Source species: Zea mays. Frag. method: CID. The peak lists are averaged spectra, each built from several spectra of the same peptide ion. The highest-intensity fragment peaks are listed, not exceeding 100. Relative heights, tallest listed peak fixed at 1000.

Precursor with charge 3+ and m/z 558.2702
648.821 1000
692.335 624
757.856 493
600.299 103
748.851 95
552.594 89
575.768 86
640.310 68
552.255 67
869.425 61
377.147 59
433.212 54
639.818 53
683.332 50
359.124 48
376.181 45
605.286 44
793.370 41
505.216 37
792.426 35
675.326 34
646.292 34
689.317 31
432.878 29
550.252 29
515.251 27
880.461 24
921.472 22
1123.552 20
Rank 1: SAMSPSSRPPAVENDK
Assignment confidence: very high
Next best: nothing close
Monoisotopic mass: 1671.7886 Da; Explained intensity: 90%; Cleavages seen: 9 of 15
Fragment matches: 648.821 is y12 2+; 692.335 is y13 2+; 757.856 is y14 2+; 600.299 is y11 2+; 748.851 is y14-H2O 2+; 552.594 is prec-NH3 3+; 575.768 is b12-H2O 2+; 640.310 is b13-H2O 2+; 552.255 is prec-H2O 3+; 869.425 is y8; 377.147 is b4; 639.818 is y12-H2O 2+; 683.332 is y13-H2O 2+; 359.124 is b4-H2O; 376.181 is y3; 793.370 is y15 2+; 505.216 is y4; 675.326 is y6